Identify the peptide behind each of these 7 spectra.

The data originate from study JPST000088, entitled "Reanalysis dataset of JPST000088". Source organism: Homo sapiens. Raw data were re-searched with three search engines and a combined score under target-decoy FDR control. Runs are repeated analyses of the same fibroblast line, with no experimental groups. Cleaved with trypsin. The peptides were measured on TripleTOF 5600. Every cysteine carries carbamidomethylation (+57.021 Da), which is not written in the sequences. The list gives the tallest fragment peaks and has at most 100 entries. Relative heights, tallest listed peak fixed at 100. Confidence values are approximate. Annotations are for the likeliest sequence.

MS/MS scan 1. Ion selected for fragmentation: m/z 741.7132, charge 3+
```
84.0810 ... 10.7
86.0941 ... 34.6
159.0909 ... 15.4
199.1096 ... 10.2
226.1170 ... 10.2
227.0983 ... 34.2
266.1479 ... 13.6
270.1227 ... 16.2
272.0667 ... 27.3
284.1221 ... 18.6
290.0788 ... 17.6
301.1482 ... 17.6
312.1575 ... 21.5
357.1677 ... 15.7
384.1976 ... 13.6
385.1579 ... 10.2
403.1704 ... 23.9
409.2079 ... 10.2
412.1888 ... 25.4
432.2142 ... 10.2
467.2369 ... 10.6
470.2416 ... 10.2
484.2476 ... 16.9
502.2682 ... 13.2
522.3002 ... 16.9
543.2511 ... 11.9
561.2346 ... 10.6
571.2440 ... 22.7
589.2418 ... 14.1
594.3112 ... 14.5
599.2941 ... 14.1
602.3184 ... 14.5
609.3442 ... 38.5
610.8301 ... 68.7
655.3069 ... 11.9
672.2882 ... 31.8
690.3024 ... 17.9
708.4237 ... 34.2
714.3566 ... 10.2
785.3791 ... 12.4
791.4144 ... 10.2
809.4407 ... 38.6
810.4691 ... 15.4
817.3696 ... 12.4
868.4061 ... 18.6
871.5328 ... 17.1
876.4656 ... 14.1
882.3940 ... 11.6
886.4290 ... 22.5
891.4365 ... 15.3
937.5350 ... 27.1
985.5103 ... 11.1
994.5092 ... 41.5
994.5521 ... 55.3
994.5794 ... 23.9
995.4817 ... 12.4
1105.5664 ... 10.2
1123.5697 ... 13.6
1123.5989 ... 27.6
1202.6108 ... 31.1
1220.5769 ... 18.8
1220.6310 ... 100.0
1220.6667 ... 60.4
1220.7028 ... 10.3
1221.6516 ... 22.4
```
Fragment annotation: {"86.0941": "L/I immonium", "159.0909": "W immonium", "272.0667": "b2-H2O", "284.1221": "int. PEG", "290.0788": "b2", "385.1579": "b3-H2O", "403.1704": "b3", "502.2682": "int. WTIT", "522.3002": "y4", "571.2440": "b4-H2O", "589.2418": "b4", "609.3442": "y5", "672.2882": "b5-H2O", "690.3024": "b5", "785.3791": "b6-H2O", "809.4407": "y7", "886.4290": "b7-H2O", "1105.5664": "y10-H2O", "1123.5697": "y10", "1202.6108": "y11-H2O", "1220.6310": "y11"}
Candidates, best first:
  ECIWTITVPEGQTVSLSFR | 0.99

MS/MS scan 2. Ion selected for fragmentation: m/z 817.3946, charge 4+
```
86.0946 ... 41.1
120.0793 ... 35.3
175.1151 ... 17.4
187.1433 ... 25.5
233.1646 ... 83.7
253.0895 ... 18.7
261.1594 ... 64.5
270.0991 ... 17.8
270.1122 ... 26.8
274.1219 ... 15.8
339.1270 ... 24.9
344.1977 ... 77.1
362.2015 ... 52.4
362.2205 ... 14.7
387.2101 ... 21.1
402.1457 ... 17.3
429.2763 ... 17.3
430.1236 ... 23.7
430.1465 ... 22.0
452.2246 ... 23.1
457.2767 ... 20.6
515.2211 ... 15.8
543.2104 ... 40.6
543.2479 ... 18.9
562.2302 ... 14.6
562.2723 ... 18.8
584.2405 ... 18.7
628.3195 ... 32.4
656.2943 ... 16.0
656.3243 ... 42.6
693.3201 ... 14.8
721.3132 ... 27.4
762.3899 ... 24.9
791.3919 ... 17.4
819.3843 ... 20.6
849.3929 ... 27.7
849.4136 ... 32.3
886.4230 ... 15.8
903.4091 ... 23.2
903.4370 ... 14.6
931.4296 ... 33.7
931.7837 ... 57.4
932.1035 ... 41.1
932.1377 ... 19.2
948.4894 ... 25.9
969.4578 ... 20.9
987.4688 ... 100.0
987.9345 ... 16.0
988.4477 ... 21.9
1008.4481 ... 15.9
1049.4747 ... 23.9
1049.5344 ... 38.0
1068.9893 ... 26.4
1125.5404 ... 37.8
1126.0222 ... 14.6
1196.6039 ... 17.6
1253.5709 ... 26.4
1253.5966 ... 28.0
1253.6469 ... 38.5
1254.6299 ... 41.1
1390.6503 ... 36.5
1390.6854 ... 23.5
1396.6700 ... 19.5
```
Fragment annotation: {"86.0946": "L/I immonium", "120.0793": "F immonium", "233.1646": "a2", "261.1594": "b2", "274.1219": "int. CL", "344.1977": "b3-H2O", "362.2015": "b3", "457.2767": "b4-H2O", "849.3929": "y7", "886.4230": "b8-H2O", "903.4091": "y15++", "931.4296": "y24+++", "987.4688": "y17++", "1068.9893": "y18++", "1125.5404": "y19++", "1253.5709": "y21-NH3++", "1253.5966": "y11", "1390.6503": "y12", "1390.6854": "b12"}
Candidates, best first:
  IFTLPGDCLIYPAHDYHGFTVSTVEEER | 0.90

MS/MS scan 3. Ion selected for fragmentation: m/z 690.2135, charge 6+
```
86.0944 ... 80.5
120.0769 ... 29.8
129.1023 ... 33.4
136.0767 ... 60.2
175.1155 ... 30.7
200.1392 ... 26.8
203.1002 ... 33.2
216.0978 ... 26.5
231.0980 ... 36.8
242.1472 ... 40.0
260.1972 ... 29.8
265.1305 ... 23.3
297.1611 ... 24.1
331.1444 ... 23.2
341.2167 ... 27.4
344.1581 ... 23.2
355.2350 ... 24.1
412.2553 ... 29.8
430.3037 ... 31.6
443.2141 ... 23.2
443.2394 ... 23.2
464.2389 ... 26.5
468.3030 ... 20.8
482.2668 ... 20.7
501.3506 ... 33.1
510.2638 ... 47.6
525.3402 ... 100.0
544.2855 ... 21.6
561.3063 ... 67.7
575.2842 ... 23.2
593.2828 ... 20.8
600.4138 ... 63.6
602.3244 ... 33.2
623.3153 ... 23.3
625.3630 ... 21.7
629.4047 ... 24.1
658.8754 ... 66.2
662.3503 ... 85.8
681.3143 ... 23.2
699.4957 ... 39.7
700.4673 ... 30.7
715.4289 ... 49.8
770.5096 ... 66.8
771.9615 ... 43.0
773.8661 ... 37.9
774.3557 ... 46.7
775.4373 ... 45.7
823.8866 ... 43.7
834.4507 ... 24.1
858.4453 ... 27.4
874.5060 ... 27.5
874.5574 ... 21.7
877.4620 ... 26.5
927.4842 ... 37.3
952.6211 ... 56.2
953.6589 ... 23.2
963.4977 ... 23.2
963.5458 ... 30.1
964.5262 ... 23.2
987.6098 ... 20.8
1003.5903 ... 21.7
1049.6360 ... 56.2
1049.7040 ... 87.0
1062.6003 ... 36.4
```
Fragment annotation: {"86.0944": "L/I immonium", "136.0767": "Y immonium", "175.1155": "y1", "200.1392": "b2", "216.0978": "int. SGA", "297.1611": "b3-NH3", "341.2167": "int. NIL", "344.1581": "int. SGAQ", "412.2553": "int. LIAN", "464.2389": "y4", "482.2668": "y9++", "544.2855": "b10-NH3++", "561.3063": "y5", "602.3244": "b11++", "658.8754": "b12++", "662.3503": "y6", "771.9615": "b14++", "775.4373": "y7", "927.4842": "y18++", "963.4977": "y9"}
Candidates, best first:
  AKNEPVDRPPVLLIANSQNILATYLSGAQVSTITPTSTR | 0.90

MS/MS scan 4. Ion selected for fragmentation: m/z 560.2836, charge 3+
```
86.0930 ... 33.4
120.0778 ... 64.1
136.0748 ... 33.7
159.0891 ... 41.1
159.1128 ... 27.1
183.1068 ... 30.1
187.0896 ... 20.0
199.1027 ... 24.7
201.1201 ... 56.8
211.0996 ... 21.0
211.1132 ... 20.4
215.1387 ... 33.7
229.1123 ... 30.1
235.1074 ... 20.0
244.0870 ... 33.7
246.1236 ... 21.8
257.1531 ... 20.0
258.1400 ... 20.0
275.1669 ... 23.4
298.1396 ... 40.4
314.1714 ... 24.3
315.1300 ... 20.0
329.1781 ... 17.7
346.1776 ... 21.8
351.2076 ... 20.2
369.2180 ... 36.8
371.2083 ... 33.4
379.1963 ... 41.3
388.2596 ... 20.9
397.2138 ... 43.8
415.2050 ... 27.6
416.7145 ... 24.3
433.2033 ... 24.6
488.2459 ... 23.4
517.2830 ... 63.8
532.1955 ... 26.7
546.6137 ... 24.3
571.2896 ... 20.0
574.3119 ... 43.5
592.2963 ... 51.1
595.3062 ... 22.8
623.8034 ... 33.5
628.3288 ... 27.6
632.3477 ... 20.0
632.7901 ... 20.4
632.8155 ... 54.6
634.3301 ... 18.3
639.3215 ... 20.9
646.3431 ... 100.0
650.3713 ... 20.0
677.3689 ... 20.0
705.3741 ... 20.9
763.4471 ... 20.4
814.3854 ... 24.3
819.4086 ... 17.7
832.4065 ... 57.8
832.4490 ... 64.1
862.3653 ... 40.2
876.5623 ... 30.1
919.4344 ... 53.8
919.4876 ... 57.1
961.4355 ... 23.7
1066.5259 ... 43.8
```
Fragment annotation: {"159.0891": "W immonium", "201.1201": "a2", "258.1400": "y2-NH3", "275.1669": "y2", "298.1396": "b3-H2O", "346.1776": "int. PTF", "388.2596": "y3", "397.2138": "b4-H2O", "416.7145": "y6++", "595.3062": "b6-H2O", "623.8034": "y10-H2O++", "628.3288": "y5-H2O", "632.8155": "y10++", "646.3431": "y5", "832.4065": "y6", "919.4344": "y7", "1066.5259": "y8"}
Candidates, best first:
  EVSVPTFSWEEIQK | 0.99

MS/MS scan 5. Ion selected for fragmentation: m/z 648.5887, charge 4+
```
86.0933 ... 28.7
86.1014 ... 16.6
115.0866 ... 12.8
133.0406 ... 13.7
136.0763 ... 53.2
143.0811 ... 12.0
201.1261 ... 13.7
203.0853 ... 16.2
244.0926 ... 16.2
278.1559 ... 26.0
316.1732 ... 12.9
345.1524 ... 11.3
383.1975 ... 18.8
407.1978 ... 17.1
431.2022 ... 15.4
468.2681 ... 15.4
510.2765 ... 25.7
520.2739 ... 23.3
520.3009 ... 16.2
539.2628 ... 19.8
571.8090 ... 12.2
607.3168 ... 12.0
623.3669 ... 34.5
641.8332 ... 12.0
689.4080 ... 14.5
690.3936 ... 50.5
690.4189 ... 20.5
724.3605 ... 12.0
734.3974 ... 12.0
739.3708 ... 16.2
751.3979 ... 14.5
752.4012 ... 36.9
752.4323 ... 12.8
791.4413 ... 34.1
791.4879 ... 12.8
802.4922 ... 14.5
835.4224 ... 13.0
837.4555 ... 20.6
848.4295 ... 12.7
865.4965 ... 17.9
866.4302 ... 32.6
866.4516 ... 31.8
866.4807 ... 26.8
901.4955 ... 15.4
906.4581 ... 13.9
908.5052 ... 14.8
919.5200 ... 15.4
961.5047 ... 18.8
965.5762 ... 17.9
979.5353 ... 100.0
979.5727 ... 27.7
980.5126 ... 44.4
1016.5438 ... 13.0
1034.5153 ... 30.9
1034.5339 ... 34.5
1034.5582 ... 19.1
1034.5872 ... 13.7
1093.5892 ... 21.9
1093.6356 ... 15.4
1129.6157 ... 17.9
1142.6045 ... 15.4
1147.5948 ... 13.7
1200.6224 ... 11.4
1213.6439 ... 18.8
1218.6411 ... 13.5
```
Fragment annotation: {"115.0866": "a2", "136.0763": "Y immonium", "143.0811": "b2", "244.0926": "int. DQ", "278.1559": "y2", "407.1978": "y3", "520.2739": "y4", "539.2628": "b6", "607.3168": "b12++", "690.3936": "y6", "751.3979": "b8", "791.4413": "y7", "848.4295": "b9-H2O", "866.4302": "b9", "901.4955": "y8-H2O", "961.5047": "b10-H2O", "979.5353": "b10", "1034.5153": "y9", "1142.6045": "b11", "1147.5948": "y10", "1200.6224": "y11-H2O", "1213.6439": "b12", "1218.6411": "y11"}
Candidates, best first:
  AATTGHVIDIYACALDQTGLLEMK | 0.99

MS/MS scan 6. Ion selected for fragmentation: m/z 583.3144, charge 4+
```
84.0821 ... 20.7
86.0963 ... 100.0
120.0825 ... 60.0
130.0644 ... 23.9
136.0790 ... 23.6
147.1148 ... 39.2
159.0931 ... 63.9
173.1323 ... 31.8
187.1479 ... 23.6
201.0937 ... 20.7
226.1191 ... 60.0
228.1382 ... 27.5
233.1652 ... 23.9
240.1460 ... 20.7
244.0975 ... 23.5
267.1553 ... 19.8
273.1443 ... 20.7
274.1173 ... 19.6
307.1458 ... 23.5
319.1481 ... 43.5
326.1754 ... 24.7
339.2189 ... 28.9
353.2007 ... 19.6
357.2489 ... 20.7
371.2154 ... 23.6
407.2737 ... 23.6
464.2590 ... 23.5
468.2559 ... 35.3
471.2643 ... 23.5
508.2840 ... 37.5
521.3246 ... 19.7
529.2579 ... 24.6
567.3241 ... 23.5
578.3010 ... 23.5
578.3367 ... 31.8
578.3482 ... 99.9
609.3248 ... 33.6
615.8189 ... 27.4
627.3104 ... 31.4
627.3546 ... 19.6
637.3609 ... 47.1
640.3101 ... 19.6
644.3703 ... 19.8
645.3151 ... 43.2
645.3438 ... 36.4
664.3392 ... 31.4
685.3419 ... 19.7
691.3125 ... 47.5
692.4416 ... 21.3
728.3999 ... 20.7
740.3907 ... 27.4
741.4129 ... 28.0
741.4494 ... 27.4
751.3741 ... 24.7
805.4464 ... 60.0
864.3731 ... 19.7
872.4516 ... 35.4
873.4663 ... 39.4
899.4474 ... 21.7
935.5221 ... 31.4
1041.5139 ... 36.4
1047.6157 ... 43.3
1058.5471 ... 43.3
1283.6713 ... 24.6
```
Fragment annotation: {"84.0821": "K-NH3 immonium", "86.0963": "L/I immonium", "120.0825": "F immonium", "147.1148": "y1", "159.0931": "W immonium", "407.2737": "y3", "471.2643": "b4", "521.3246": "y4", "578.3010": "b10++", "578.3367": "y5", "627.3104": "b6-H2O", "645.3151": "b6", "740.3907": "b7-H2O", "805.4464": "y7", "872.4516": "b8", "1041.5139": "b9-NH3", "1047.6157": "y9", "1058.5471": "b9", "1283.6713": "b11"}
Candidates, best first:
  KVNESSLNWPQLENIGNFIK | 0.90

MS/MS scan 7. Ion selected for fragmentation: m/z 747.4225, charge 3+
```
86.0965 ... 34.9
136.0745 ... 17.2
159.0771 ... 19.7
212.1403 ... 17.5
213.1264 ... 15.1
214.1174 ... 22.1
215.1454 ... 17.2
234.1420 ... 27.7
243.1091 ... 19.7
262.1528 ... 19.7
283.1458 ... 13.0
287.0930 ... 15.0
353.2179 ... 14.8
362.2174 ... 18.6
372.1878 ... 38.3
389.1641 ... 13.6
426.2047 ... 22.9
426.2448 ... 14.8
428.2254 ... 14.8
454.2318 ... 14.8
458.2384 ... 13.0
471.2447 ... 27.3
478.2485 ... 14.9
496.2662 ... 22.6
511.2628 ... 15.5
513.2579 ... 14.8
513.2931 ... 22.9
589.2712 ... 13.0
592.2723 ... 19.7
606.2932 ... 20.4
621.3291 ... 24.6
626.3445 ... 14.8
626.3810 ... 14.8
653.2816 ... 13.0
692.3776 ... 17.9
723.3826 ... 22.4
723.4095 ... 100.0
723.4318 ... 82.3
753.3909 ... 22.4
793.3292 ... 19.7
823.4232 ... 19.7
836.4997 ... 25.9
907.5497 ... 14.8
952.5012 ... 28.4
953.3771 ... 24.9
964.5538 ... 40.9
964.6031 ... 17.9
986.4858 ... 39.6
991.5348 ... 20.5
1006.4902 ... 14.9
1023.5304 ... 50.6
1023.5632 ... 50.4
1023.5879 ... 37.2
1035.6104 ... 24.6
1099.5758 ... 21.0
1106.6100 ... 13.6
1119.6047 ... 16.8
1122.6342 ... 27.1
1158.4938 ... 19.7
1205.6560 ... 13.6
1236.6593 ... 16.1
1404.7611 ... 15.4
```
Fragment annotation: {"86.0965": "L/I immonium", "136.0745": "Y immonium", "362.2174": "y7++", "426.2448": "y4", "723.4095": "y7", "836.4997": "y8", "907.5497": "y9", "964.5538": "y10", "1035.6104": "y11", "1106.6100": "y12", "1205.6560": "b12", "1404.7611": "b15"}
Candidates, best first:
  ITYVVHPGPGLAAGALPLSGPPR | 0.90